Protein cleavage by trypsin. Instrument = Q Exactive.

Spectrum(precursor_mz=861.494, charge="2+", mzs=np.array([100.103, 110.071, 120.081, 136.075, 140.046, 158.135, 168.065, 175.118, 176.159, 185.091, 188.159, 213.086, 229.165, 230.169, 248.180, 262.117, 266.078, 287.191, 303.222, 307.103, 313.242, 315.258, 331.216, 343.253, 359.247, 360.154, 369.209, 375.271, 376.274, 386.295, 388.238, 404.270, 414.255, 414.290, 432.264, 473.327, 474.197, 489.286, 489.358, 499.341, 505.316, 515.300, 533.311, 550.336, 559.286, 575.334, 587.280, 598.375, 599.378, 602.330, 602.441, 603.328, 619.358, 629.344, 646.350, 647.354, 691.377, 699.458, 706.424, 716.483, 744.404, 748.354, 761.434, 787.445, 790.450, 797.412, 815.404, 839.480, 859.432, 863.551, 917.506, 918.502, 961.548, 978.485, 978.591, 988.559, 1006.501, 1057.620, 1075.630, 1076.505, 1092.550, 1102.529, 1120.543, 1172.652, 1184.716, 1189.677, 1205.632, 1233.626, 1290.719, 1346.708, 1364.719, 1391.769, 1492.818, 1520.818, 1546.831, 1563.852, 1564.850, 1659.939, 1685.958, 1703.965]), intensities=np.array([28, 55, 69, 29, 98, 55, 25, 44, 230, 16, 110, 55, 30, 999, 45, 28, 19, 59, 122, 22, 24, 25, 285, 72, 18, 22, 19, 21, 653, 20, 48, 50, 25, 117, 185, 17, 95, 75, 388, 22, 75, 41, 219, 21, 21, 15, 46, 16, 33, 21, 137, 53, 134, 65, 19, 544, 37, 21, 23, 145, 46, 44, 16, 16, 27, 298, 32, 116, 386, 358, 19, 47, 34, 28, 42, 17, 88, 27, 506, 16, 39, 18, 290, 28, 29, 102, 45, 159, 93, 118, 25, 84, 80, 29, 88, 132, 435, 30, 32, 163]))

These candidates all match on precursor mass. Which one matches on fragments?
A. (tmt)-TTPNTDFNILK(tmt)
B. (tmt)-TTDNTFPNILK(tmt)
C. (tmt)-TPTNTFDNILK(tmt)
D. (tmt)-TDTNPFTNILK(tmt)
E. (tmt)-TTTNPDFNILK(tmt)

E
b and y ions matched: 16 for A, 12 for B, 12 for C, 10 for D and 19 for E.

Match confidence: 0.99
Labelled peaks: 120.08 [imm F] | 185.09 [internal-PD-CO] | 213.09 [internal-PD] | 230.17 [cleaved tag] | 262.12 [internal-FN] | 303.22 [a1] | 331.22 [b1] | 359.25 [y1-NH3] | 360.15 [internal-PDF] | 376.27 [y1] | 404.27 [a2] | 414.26 [b2-H2O] | 432.26 [b2] | 474.20 [internal-NPDF] | 489.36 [y2] | 505.32 [a3] | 515.30 [b3-H2O] | 533.31 [b3] | 587.28 [internal-PDFNI] | 602.44 [y3] | 619.36 [a4] | 629.34 [b4-H2O] | 647.35 [b4] | 699.46 [y4-NH3] | 716.48 [y4] | 744.40 [b5] | 859.43 [b6] | 863.55 [y5] | 961.55 [y6-NH3] | 1006.50 [b7] | 1057.62 [y7-H2O] | 1075.63 [y7] | 1092.55 [a8] | 1102.53 [b8-H2O] | 1120.54 [b8] | 1172.65 [y8-NH3] | 1189.68 [y8] | 1205.63 [a9] | 1233.63 [b9] | 1290.72 [y9] | 1346.71 [b10] | 1391.77 [y10]